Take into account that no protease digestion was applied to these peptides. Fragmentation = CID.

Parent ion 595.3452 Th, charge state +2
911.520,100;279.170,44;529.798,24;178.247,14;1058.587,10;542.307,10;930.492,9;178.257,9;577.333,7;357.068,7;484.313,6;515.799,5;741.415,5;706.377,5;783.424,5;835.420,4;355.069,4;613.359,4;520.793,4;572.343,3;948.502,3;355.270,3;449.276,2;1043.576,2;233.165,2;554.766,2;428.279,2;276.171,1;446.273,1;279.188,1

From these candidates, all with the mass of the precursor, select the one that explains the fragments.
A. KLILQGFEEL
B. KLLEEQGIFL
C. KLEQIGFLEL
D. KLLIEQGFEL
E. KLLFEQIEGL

B fits best.

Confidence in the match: secure
Peak assignments: 279.170 = y2+, 355.270 = b3+, 449.276 = y4+, 484.313 = b4+, 520.793 = b9-H2O++, 529.798 = b9++, 577.333 = y5+, 613.359 = b5+, 706.377 = y6+, 741.415 = b6+, 835.420 = y7+, 911.520 = b8+, 930.492 = y8-H2O+, 948.502 = y8+, 1043.576 = y9-H2O+, 1058.587 = b9+